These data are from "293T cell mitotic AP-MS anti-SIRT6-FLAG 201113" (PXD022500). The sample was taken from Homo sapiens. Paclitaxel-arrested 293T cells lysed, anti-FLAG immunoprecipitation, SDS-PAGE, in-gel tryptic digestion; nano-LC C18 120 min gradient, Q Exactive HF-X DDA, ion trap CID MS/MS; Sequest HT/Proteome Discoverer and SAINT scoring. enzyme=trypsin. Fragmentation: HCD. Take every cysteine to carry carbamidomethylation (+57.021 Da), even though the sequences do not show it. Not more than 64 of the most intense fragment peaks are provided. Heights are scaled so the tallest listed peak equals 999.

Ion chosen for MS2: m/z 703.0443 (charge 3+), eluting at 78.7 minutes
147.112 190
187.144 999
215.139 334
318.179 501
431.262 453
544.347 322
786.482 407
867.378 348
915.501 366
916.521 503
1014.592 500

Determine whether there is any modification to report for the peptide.
None.

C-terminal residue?
Lysine [K].

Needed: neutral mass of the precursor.
A neutral mass of 2106.111 Da follows from (m/z − 1.00728) × 3.

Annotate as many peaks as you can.
y(1) +K 147.112, y(3) +NG 318.179, y(4) +L 431.262, y(5) +L 544.347, y(7) +EL 786.482, y(8) +E 915.501, y(9) +V 1014.592, b(2) +TL 215.139, b(8) 867.378, a(2) 187.144

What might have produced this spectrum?
TLYSDTGELIVEELLLNGK
Certainty: firm, 99%
Could also be: none

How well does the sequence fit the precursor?
The expected m/z is 703.0438, making the error +0.7 ppm.

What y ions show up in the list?
y1, y3, y4, y5, y7, y8 and y9.

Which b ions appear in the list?
b2 and b8.

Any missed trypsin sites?
No site was missed.